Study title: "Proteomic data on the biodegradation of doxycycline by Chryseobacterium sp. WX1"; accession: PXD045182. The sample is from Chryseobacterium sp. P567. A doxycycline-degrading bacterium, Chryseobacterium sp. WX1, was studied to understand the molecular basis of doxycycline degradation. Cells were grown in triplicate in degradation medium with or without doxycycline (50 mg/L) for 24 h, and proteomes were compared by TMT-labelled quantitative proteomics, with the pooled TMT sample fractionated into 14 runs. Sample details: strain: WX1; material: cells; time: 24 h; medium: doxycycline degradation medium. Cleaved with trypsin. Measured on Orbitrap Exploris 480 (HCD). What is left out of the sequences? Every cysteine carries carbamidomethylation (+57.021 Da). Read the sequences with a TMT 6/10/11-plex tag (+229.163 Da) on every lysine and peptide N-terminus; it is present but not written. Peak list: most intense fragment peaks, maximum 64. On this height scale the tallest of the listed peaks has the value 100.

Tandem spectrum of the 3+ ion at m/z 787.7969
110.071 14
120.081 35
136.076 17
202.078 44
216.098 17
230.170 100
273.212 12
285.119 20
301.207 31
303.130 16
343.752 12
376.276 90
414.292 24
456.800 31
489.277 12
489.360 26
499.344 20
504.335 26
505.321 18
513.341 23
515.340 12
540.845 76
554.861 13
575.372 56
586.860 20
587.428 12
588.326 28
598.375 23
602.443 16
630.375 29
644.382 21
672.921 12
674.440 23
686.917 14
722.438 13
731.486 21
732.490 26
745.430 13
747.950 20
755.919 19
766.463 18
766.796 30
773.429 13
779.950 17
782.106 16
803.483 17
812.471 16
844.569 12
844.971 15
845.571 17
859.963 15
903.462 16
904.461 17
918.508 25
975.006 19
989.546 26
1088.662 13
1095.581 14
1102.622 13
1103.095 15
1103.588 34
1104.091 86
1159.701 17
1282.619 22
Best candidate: KVPEIM[Oxidation]SLADEVAQK (confidence 0.99)
Mods: oxidation on M6; Elemental formula: C96[13C]12H184N21[15N]3O31S; Calculated monoisotopic mass: 2360.3594 Da; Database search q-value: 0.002; Protein match: NTF2-like N-terminal transpeptidase (EU348_18255, A0A411DRM0); Order not shown by the fragments: P3-E4
Labelled peaks:
cleaved tag	230.170
b(2)²⁺	343.752
y(1)	376.276
b(4)²⁺	456.800
y(2)	504.335
b(5)²⁺	513.341
y(3)	575.372
b(6)²⁺	586.860
b(1)	587.428
b(7)²⁺	630.375
y(4)	674.440
b(8)²⁺	686.917
b(9)²⁺	722.438
prec-CH4SO³⁺	766.463
prec-CH4SO³⁺ 13C	766.796
b(10)²⁺	779.950
y(5)	803.483
y(6)	918.508
y(7)	989.546
y(8)	1102.622